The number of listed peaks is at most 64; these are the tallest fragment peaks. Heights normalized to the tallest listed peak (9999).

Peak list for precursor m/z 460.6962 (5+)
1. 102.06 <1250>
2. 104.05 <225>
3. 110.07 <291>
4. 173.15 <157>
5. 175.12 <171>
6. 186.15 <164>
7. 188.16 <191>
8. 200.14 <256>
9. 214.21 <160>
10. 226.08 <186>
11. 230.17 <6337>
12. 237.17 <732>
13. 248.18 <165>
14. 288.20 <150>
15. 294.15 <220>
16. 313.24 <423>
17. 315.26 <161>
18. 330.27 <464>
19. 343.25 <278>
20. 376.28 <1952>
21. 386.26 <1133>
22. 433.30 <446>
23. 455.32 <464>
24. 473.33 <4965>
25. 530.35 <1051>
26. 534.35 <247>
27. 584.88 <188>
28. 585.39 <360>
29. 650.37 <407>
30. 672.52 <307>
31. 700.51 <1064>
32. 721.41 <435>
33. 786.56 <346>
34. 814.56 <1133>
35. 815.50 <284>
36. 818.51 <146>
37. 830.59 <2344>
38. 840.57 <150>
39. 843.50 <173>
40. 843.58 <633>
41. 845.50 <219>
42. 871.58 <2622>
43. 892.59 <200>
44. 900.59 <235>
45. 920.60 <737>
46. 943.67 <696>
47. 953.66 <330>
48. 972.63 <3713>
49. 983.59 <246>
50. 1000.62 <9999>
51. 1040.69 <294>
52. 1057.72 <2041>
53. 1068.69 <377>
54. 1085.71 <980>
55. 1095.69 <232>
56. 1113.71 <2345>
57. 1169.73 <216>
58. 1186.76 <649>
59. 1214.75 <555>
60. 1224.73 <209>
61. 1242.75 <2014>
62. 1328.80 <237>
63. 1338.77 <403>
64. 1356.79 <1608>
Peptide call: [+229.1629]-LK[+229.1629]NGELENIK[+229.1629]PK[+229.1629] 0.99
Modifications: a TMT 6/10/11-plex tag on the N-terminus, a TMT 6/10/11-plex tag on K2, a TMT 6/10/11-plex tag on K10 and a TMT 6/10/11-plex tag on K12; Chemical formula: C93[13C]16H187N21[15N]4O27; Share of listed intensity explained: 84%; Cleavages seen: 11 of 11; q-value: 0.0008; Species: Homo sapiens; Observed mass: 2298.445 Da
Peaks accounted for:
E immonium 102.06
intact tag 230.17
y2++ 237.17
a1 315.26
b1 343.25
y1 376.28
y2-H2O 455.32
y2 473.33
y6-H2O++ 584.88
NIK[+229.1629] internal 585.39
a2 672.52
b2 700.51
a3 786.56
b3 814.56
y3 830.59
a4 843.58
b4 871.58
y4 943.67
a5 972.63
b5-NH3 983.59
b5 1000.62
y5-NH3 1040.69
y5 1057.72
a6 1085.71
b6-H2O 1095.69
b6 1113.71
y6-NH3 1169.73
y6 1186.76
a7 1214.75
b7-H2O 1224.73
b7 1242.75
a8 1328.80
b8-H2O 1338.77
b8 1356.79

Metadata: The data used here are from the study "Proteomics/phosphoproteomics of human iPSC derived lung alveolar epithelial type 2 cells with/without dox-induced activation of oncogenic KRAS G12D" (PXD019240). The sample was sourced from Homo sapiens. Sample details: strain: iPSC line with NKX2-1 GFP and SFTPC tdTomato reporters; material: iPSC-derived alveolar epithelial type 2 cells; genotype: doxycycline-inducible KRAS G12D in AAVS1; extract: whole proteome; tmt mix: doxycycline vs vehicle. Peptides were generated by digestion with trypsin. Note that the instrument was Q Exactive HF-X. Fragment m/z values are singly charged equivalents where a charge could be assigned, and as recorded otherwise.